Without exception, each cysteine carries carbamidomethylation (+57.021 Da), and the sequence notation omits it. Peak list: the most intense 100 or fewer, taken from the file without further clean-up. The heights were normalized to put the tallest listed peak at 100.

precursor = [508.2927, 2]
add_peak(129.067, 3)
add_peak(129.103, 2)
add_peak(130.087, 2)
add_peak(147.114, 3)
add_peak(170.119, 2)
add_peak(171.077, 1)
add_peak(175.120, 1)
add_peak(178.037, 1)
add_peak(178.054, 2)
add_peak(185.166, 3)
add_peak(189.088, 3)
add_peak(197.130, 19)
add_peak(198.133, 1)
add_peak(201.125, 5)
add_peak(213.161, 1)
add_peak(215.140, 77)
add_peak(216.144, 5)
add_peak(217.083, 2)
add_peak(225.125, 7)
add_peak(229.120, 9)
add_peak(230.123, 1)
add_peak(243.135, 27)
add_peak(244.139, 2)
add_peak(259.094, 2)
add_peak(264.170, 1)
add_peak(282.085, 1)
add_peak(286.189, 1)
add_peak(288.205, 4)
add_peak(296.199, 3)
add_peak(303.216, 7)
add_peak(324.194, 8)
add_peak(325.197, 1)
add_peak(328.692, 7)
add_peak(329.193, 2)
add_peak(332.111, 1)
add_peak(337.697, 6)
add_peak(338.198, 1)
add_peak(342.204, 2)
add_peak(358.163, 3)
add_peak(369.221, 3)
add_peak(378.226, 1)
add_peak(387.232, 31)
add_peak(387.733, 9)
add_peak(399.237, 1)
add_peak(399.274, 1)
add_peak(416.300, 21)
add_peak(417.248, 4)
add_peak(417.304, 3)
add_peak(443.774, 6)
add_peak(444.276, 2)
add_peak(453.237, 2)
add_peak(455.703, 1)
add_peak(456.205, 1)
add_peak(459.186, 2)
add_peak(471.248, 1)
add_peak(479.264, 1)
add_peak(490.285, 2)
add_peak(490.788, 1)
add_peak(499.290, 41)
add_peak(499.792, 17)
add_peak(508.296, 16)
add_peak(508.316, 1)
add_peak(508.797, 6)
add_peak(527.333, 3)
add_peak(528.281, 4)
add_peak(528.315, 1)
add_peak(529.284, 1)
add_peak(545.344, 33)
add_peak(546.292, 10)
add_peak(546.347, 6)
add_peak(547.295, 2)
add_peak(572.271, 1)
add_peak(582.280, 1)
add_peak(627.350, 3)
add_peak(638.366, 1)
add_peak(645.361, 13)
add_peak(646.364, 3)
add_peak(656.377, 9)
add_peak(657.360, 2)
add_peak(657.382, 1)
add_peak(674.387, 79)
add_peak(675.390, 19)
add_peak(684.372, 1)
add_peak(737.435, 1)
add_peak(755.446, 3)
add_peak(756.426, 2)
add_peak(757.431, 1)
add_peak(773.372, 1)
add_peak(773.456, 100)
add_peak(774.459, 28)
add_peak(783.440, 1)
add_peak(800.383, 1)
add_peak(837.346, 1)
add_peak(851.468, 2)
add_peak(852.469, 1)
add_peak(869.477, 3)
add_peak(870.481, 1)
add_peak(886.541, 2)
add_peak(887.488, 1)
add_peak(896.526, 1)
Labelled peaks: 147.114 -> y_1+, 303.216 -> y_2+, 416.300 -> y_3+, 545.344 -> y_4+, 674.387 -> y_5+, 337.697 -> y_5++, 773.456 -> y_6+, 387.232 -> y_6++, 886.541 -> y_7+, 443.774 -> y_7++, 243.135 -> b_2+, 342.204 -> b_3+, 471.248 -> b_4+, 869.477 -> b_7+, 129.103 -> y_1-H2O+, 130.087 -> y_1-NH3+, 286.189 -> y_2-NH3+, 399.274 -> y_3-NH3+, 527.333 -> y_4-H2O+, 528.315 -> y_4-NH3+, 264.170 -> y_4-H2O++, 656.377 -> y_5-H2O+, 657.360 -> y_5-NH3+, 328.692 -> y_5-H2O++, 755.446 -> y_6-H2O+, 756.426 -> y_6-NH3+, 378.226 -> y_6-H2O++, 225.125 -> b_2-H2O+, 324.194 -> b_3-H2O+, 453.237 -> b_4-H2O+, 582.280 -> b_5-H2O+, 851.468 -> b_7-H2O+, 215.140 -> a_2+, 499.290 -> precursor-H2O++, 508.296 -> precursor++, 185.166 -> internal-IV-CO, 201.125 -> internal-VE-CO, 213.161 -> internal-IV, 229.120 -> internal-VE, 259.094 -> internal-EE, 358.163 -> internal-VEE, 399.237 -> internal-EIR, 528.281 -> internal-EEIR, 216.144 -> a_2+ iso1, 230.123 -> internal-VE iso1, 244.139 -> b_2+ iso1, 325.197 -> b_3-H2O+ iso1, 329.193 -> y_5-H2O++ iso1, 338.198 -> y_5++ iso1, 387.733 -> y_6++ iso1, 417.304 -> y_3+ iso1, 444.276 -> y_7++ iso1, 499.792 -> precursor-H2O++ iso1, 508.797 -> precursor++ iso1, 529.284 -> internal-EEIR iso1, 546.347 -> y_4+ iso1, 657.382 -> y_5-H2O+ iso1, 675.390 -> y_5+ iso1, 757.431 -> y_6-NH3+ iso1, 774.459 -> y_6+ iso1, 852.469 -> b_7-H2O+ iso1, 870.481 -> b_7+ iso1
Matches:
1. EIVEEIRK 99%
Modified residues: none
Calculated mass: 1014.5710 Da
Precursor mass error: -0.1 ppm
Matched intensity: 87%
Bond coverage: 7 of 7
Order not shown by the fragments: none

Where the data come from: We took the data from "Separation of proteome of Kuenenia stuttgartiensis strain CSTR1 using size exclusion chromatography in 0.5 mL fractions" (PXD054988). Source organism: Candidatus Kuenenia stuttgartensis. Sample conditions: run type: fraction series; strain: CSTR1; material: cell extract; extract: size exclusion fraction F17 (0.5 mL); fraction: F17. Proteins were digested with trypsin. MS/MS on Orbitrap Fusion, fragmentation by HCD.